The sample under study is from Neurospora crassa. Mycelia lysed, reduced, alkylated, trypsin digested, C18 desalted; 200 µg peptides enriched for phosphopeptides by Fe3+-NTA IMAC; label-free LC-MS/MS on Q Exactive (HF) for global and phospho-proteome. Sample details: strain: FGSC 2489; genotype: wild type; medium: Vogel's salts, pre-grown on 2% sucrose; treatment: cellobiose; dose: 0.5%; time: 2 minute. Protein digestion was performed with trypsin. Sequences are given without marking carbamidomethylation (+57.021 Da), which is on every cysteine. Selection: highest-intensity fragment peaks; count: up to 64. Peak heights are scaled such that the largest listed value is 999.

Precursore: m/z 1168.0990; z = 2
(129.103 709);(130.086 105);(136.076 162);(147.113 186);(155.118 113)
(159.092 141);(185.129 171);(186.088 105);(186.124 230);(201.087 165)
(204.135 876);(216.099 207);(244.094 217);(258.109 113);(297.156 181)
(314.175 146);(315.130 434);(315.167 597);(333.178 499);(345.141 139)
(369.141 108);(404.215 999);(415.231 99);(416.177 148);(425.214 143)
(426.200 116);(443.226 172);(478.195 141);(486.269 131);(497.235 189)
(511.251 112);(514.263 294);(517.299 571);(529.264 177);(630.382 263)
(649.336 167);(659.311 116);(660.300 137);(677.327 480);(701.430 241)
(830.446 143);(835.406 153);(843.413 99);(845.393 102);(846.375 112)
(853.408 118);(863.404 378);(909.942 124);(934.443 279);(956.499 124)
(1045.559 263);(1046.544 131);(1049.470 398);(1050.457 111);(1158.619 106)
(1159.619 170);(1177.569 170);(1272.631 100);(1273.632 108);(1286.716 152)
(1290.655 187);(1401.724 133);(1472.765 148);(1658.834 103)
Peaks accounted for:
m/z 147.113: y1 +K
m/z 204.135: y2 +G
m/z 333.178: y3 +E
m/z 404.215: y4 +A
m/z 517.299: y5 +L
m/z 630.382: y6 +L
m/z 701.430: y7 +A
m/z 1045.559: y10 +SQE
m/z 443.226: b4
m/z 514.263: b5 +A
m/z 677.327: b6 +Y
m/z 863.404: b7 +W
m/z 934.443: b8 +A
m/z 1049.470: b9 +D
m/z 1177.569: b10 +K
m/z 1290.655: b11 +I
m/z 853.408: b15++
m/z 129.103: y1-H2O
m/z 130.086: y1-NH3
m/z 186.124: y2-H2O
m/z 315.167: y3-H2O
m/z 297.156: b3-NH3
m/z 425.214: b4-H2O
m/z 426.200: b4-NH3
m/z 497.235: b5-NH3
m/z 659.311: b6-H2O
m/z 660.300: b6-NH3
m/z 845.393: b7-H2O
m/z 846.375: b7-NH3
m/z 1272.631: b11-H2O
m/z 1273.632: b11-NH3
m/z 415.231: a4
m/z 486.269: a5
m/z 649.336: a6
m/z 835.406: a7
m/z 185.129: internal-AL
m/z 186.088: internal-AN
m/z 201.087: internal-EA
m/z 216.099: internal-SQ
m/z 244.094: internal-NE
m/z 258.109: internal-QE
m/z 315.130: internal-ANE
m/z 345.141: internal-SQE
m/z 416.177: internal-SQEA
m/z 478.195: internal-NEAY
m/z 136.076: immonium Y
m/z 159.092: immonium W
Candidates:
  KANEAYWADKISQEALLAEGK (confidence 99%)
PTMs: none
Formula: C104H163N27O34
Backbone bonds with an ion: 15 of 20
Protein: 5-methyltetrahydropteroyltriglutamate--homocysteine S-methyltransferase (met-8, Q1K5P6)
Location: 20-40
Organism: Neurospora crassa
Measured neutral mass: 2334.183 Da